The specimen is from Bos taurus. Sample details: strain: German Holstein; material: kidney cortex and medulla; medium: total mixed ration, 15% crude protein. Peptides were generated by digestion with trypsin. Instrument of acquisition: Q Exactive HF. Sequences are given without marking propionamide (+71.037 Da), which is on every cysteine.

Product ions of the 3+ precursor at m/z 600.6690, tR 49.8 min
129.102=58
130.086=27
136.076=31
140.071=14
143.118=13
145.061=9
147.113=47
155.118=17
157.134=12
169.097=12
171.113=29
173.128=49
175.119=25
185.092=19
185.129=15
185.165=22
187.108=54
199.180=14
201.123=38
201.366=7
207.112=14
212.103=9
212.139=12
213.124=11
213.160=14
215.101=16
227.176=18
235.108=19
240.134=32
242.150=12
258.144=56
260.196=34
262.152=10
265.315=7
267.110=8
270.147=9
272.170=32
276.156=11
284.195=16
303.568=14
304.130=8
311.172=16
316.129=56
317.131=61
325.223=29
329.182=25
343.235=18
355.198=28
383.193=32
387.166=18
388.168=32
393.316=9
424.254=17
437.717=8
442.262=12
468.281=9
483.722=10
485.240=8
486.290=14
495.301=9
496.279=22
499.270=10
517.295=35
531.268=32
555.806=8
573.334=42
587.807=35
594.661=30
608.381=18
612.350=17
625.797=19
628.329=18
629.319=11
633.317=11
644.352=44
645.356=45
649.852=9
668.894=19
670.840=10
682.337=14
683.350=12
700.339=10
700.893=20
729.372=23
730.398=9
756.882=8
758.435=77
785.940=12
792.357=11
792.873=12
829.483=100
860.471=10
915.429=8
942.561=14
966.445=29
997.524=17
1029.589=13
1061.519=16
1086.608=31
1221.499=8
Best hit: QTGLLLLGM[Oxidation]KENPELK
Chance of being right: 99%
PTMs: oxidation on M9; Precursor error: -0.6 ppm; Bonds covered: 9 of 15; Observed mass: 1798.985 Da; Order taken from the database: Q1-T2, G3-L4, G8-K10, E11-N12, P13-E14
Interpreted peaks:
- y1-H2O+, 129.102
- y1-NH3+, 130.086
- y1+, 147.113
- b2-H2O+, 212.103
- y2+, 260.196
- b4-NH3+, 383.193
- y4-H2O+, 468.281
- y4+, 486.290
- b5-NH3+, 496.279
- y9-CH4SO++, 499.270
- y9++, 531.268
- y10-CH4SO++, 555.806
- y10++, 587.807
- parent-H2O+++, 594.661
- b6-H2O+, 608.381
- y11-CH4SO++, 612.350
- y11++, 644.352
- y12-CH4SO++, 668.894
- y12++, 700.893
- y6+, 729.372
- y14++, 785.940
- y9-CH4SO+, 997.524
- y9+, 1061.519